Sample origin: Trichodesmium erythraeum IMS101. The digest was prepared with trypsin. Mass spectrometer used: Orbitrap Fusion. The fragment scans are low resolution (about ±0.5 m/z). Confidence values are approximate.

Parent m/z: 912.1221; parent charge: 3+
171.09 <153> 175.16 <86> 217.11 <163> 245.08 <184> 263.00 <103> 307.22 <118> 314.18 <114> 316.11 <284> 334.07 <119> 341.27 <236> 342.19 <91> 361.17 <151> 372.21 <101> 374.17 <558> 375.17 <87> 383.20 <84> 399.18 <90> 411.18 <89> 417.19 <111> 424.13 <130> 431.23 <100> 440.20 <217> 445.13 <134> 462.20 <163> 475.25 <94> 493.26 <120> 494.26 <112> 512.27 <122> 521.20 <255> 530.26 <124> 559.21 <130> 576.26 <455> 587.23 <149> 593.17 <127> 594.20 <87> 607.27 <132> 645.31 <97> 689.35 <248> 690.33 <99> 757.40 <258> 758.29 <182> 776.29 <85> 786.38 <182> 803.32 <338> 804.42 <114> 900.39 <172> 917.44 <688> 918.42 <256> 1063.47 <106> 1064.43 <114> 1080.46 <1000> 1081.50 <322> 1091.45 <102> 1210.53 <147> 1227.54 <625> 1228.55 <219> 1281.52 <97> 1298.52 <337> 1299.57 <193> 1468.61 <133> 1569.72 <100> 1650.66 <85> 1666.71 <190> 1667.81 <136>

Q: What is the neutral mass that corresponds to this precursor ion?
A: 2733.344 Da, calculated as (m/z − 1.00728) × 3.

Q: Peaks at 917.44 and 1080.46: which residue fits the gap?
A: The two peaks differ by 163.02; this matches tyrosine (Y), residue mass 163.06.

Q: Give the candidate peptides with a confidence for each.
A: FSVLTPFEFPTGLAFYNNLNTGER
Chance of being right: 99%

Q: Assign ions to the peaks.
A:
175.16	y1
361.17	y3
462.20	y4
576.26	y5
689.35	y6
803.32	y7
917.44	y8
1080.46	y9
1227.54	y10
1298.52	y11
1468.61	y13
1569.72	y14
1666.71	y15
334.07	b3
645.31	b6
445.13	y4-NH3
559.21	y5-NH3
786.38	y7-NH3
1063.47	y9-NH3
1210.53	y10-NH3
1281.52	y11-NH3
217.11	b2-H2O
316.11	b3-H2O
530.26	b5-H2O
900.39	y8-NH3 or b16-H2O 2+
690.33	y6 iso1
804.42	y7 iso1
918.42	y8 iso1
1081.50	y9 iso1
1228.55	y10 iso1
1299.57	y11 iso1
1667.81	y15 iso1